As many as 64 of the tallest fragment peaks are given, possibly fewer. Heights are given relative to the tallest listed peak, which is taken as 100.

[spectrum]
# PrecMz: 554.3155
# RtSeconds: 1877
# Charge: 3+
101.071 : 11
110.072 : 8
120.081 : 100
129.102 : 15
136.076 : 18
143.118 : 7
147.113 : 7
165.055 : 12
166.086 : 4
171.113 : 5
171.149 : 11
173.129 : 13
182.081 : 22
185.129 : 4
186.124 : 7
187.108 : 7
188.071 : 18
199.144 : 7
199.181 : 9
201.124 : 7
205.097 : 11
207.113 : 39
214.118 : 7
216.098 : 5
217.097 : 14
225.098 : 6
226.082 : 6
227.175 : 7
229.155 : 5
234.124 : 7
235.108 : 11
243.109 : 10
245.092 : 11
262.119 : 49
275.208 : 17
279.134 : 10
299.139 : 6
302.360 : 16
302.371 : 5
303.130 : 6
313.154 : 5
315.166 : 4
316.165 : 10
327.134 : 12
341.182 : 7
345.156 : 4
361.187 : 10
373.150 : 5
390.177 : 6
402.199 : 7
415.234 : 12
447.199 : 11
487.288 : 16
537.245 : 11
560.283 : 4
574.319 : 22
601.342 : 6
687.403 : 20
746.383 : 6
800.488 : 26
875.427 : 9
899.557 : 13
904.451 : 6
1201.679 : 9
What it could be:
  FNVVSSQVLLSPDKK | confident
Modifications: none | Elemental formula: C75H125N19O23 | Precursor mass error: +3.1 ppm | Matched intensity: 57% | Bond coverage: 10 of 14 | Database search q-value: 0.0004 | Neutral mass: 1659.925 Da | Residues whose order the peaks leave open: F1-N2, S5-Q7, P12-D13
Interpreted peaks:
mz,ion
147.113,y1+
275.208,y2+
487.288,y4+
574.319,y5+
687.403,y6+
800.488,y7+
899.557,y8+
1201.679,y11+
601.342,y11++
262.119,b2+
361.187,b3+
129.102,y1-H2O+
187.108,y3-NH3++
245.092,b2-NH3+
234.124,a2+
171.149,internal VV-CO
173.129,internal LS-CO
186.124,internal NV-CO
199.144,internal VV
199.181,internal LL-CO
201.124,internal LS
214.118,internal NV
216.098,internal SQ
227.175,internal LL
303.130,internal SSQ
315.166,internal SQV
341.182,internal PDK
402.199,internal VSSQ
101.071,Q immonium
120.081,F immonium

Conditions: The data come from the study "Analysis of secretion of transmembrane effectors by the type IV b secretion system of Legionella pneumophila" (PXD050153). The analysed material came from Legionella pneumophila. Proteins were subjected to digestion with trypsin. Spectra were recorded on Q Exactive using HCD fragmentation.